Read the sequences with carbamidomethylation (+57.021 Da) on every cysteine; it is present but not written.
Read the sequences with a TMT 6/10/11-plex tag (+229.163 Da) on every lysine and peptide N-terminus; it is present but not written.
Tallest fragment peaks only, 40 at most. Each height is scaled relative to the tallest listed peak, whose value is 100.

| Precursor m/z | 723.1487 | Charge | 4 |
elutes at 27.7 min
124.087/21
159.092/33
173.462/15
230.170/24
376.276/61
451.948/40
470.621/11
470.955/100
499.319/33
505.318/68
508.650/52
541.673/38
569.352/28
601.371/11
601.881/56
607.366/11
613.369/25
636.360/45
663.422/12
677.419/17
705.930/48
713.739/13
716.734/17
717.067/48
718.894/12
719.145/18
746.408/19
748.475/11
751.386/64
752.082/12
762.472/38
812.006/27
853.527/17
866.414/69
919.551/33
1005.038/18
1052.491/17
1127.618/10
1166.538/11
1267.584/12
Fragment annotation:
ion	m/z
y1+	376.276
y2+	505.318
y3+	636.360
y4+	751.386
y5+	866.414
y6+	1052.491
y7+	1166.538
y8+	1267.584
b6++	601.881
b10++	812.006
b10+++	541.673
b12++	919.551
b12+++	613.369
b14+++	713.739
b15++	1127.618
b15+++	752.082
b11-H2O++	853.527
prec-NH3++++	718.894
imm W	159.092
whole tag	230.170
prec-NH3++++ 13C	719.145
Likeliest peptide: LKYPIEHGIITNWDDMEK
Probability correct: 0.99
Molecular formula: C124[13C]12H212N27[15N]3O36S | Precursor error: -2.0 ppm | Backbone bonds with an ion: 9 of 17 | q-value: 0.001 | Cleavage: one end was not made by the enzyme

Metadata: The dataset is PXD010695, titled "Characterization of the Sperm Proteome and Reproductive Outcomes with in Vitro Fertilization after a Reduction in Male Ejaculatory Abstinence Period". Sample organism: Homo sapiens. Experimental condition: material: sperm from semen; clinical group: normal. Cleavage enzyme: trypsin. Setup: Orbitrap Fusion, HCD.